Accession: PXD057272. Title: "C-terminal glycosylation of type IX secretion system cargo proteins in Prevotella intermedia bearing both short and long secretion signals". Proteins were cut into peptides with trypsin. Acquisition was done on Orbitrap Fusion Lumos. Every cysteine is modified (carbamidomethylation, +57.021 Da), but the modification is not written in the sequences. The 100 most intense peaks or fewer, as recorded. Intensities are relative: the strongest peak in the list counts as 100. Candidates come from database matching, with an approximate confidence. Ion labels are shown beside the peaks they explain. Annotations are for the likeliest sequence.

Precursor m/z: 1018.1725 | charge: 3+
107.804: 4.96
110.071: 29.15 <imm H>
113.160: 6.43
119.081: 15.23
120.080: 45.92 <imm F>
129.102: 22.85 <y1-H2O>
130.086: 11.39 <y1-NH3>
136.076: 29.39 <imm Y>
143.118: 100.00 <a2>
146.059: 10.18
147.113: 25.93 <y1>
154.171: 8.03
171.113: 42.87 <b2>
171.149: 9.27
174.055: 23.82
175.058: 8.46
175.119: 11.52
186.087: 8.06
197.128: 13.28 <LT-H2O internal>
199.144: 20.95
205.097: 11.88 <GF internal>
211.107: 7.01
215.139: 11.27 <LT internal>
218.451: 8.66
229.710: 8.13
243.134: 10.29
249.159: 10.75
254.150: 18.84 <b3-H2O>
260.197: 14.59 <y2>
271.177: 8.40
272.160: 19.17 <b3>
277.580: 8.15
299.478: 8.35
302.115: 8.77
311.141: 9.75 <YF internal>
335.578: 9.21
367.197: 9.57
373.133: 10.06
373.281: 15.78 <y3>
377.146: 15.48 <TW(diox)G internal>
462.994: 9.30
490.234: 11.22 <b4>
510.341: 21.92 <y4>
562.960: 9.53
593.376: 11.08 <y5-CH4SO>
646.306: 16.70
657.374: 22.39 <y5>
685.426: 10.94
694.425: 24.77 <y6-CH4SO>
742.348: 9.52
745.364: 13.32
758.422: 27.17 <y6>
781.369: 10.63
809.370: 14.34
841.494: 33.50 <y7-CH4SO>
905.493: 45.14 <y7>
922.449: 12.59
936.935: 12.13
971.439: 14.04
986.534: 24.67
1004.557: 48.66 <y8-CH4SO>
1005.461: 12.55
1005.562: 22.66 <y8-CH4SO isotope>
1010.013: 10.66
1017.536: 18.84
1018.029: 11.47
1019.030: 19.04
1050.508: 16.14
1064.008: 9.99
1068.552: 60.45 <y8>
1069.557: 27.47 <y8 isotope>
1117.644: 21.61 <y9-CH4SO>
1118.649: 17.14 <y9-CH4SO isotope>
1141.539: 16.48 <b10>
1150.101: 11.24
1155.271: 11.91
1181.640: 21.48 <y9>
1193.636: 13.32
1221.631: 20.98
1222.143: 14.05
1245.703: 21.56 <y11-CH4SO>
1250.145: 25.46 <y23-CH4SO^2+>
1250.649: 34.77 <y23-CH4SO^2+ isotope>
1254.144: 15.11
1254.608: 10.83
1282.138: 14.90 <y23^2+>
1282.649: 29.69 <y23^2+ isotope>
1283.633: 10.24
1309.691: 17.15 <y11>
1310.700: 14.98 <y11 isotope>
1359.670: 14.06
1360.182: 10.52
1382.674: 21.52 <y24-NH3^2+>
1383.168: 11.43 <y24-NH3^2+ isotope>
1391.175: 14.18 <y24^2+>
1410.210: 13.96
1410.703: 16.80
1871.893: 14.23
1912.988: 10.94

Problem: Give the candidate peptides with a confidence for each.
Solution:
- GLTW(diox)GGSFFRPEATGFGALYFTM(ox)HLLK (90%)

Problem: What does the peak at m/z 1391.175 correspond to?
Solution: It is y24^2+ at m/z 1391.175: the last 24 residues (WGGSFFRPEATGFGALYFTMHLLK), charge 2+.

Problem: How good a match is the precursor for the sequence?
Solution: Since the calculated m/z is 1018.1724, the error works out to +0.1 ppm.

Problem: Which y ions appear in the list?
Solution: y1, y2, y3, y4, y5, y6, y7, y8, y9, y11, y23 and y24.

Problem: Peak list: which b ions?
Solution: b2, b3, b4 and b10.